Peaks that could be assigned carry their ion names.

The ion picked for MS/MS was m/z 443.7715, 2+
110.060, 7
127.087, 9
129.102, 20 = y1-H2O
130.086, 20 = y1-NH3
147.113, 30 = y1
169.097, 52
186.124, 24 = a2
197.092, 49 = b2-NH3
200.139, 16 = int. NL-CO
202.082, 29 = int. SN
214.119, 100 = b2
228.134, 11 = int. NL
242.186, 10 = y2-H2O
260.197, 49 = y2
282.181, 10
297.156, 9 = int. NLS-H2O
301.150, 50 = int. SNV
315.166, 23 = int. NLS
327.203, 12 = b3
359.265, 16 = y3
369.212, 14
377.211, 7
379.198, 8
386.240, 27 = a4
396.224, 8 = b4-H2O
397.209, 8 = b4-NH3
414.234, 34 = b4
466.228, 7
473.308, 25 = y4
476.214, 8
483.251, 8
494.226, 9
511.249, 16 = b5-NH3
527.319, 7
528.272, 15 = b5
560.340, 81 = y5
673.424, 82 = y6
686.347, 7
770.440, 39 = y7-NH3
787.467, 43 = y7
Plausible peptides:
1) VNLSNVLK (99%)
Mods: none | Calculated mass: 885.5284 Da | Mass error: +0.1 ppm | Backbone bonds with an ion: 7 of 7 | From protein: NEDD4-like E3 ubiquitin-protein ligase WWP2 (WWP2, O00308) | Species: Homo sapiens | Precursor neutral mass: 885.528 Da | Residues whose order the peaks leave open: none

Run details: Biological source: Homo sapiens. How were the ions fragmented? By HCD.